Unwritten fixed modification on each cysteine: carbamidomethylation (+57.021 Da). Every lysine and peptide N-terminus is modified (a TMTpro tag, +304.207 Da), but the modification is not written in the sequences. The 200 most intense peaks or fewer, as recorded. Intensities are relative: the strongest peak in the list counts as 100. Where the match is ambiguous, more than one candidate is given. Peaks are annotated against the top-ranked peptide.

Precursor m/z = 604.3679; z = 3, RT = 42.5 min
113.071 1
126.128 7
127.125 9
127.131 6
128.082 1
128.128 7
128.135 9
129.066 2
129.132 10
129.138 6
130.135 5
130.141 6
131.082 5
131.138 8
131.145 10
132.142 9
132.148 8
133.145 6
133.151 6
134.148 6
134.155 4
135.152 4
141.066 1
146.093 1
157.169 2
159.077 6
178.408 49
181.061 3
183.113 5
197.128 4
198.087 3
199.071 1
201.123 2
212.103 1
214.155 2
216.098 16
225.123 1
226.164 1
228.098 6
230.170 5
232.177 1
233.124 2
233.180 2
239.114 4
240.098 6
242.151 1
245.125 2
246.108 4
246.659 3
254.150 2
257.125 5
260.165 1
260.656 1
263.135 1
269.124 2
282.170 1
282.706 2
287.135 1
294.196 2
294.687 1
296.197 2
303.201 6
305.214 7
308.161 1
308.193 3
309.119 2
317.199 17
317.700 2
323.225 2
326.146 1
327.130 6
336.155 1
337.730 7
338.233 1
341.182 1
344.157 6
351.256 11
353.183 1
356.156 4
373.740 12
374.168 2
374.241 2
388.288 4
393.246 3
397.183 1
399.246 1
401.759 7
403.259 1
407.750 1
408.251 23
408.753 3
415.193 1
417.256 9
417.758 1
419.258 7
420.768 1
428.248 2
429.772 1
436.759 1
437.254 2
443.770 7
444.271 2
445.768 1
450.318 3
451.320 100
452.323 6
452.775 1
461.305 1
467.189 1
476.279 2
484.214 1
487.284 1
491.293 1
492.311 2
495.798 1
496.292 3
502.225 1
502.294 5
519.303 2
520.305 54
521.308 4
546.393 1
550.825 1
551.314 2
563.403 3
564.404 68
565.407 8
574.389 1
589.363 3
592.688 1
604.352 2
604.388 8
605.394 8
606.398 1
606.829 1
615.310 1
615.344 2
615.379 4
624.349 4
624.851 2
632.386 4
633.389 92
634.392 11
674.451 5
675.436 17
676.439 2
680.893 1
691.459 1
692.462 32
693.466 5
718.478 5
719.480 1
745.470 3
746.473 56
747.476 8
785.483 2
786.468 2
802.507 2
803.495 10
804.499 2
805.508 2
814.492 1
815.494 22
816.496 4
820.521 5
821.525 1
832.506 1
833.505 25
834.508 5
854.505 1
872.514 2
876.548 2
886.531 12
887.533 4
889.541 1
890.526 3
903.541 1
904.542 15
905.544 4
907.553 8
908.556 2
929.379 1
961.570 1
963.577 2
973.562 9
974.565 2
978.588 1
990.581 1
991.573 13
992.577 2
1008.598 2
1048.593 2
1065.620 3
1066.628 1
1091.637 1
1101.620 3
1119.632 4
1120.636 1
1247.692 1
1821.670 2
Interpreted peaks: y1 +K (451.320), y1++ (226.164), y2 +L (564.404), y2++ (282.706), y3 +Q (692.462), y4 +Q (820.521), y5 +S (907.553), y6 +A (978.588), y7 +S (1065.620), b1 +N (419.258), b2 +T (520.305), b3 +L (633.389), b4 +I (746.473), b5 +S (833.505), b6 +A (904.542), b7 +S (991.573), b8 +Q (1119.632), b9 +Q (1247.692), y2-H2O (546.393), y3-H2O (674.451), y3-NH3 (675.436), y4-H2O (802.507), y4-NH3 (803.495), y5-H2O (889.541), y5-NH3 (890.526), y5-NH3++ (445.768), y6-NH3 (961.570), y7-NH3 (1048.593), b2-H2O (502.294), b3-H2O (615.379), b5-H2O (815.494), b6-H2O (886.531), b7-H2O (973.562), b8-H2O (1101.620), a2 (492.311), a4 (718.478), a5 (805.508), a6 (876.548), a7 (963.577), a8 (1091.637), SA-CO internal (131.082), SA-H2O internal (141.066), SA internal (159.077), IS-H2O internal (183.113), SQ-H2O internal (198.087), IS internal (201.123), QL-CO internal (214.155), SQ internal (216.098), SAS-H2O internal (228.098), QL internal (242.151), SAS internal (246.108), QQ internal (257.125), ASQ-H2O internal (269.124), ASQ internal (287.135), SQQ-H2O internal (326.146), SQQ internal (344.157), SASQ internal (374.168), ASQQ internal (415.193), whole tag (305.214), reporter ion (126.128), reporter ion (127.125), reporter ion (127.131), reporter ion (128.128), reporter ion (128.135), reporter ion (129.132), reporter ion (129.138), reporter ion (130.135), reporter ion (130.141), reporter ion (131.138), reporter ion (131.145), reporter ion (132.142), reporter ion (132.148), reporter ion (133.145), reporter ion (133.151), reporter ion (134.148), reporter ion (134.155), reporter ion (135.152), y1 isotope (452.323), b2 isotope (521.308), y2 isotope (565.407), b3 isotope (634.392), y3-NH3 isotope (676.439), y3 isotope (693.466), a4 isotope (719.480), b4 isotope (747.476), y4-NH3 isotope (804.499), b5-H2O isotope (816.496), y4 isotope (821.525), b5 isotope (834.508), b6-H2O isotope (887.533), b6 isotope (905.544), y5 isotope (908.556), b7-H2O isotope (974.565), b7 isotope (992.577), y7 isotope (1066.628), b8 isotope (1120.636)
Potential peptides:
- NTLISASQQLK, firm
Modifications: only the fixed ones
Chemical formula: C67[13C]14H141N17[15N]4O24
Calculated mass: 1810.0809 Da
Matched intensity: 73%
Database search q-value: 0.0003
Species: Homo sapiens
Precursor neutral mass: 1810.082 Da
Residues whose order the peaks leave open: none

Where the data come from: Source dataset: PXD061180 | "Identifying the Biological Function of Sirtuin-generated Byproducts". In terms of species, the sample is from Homo sapiens. Sample details: strain: HCT116; material: cell lysate; extract: soluble fraction after 48-58 °C heat gradient; multiplexed treatments: water control, O-acetyl-ADP-ribose, ADP-ribose, nicotinamide, NAD, AMP (1 mM each). The proteins had been digested by trypsin. Fragmentation: HCD; instrument: Orbitrap Fusion Lumos.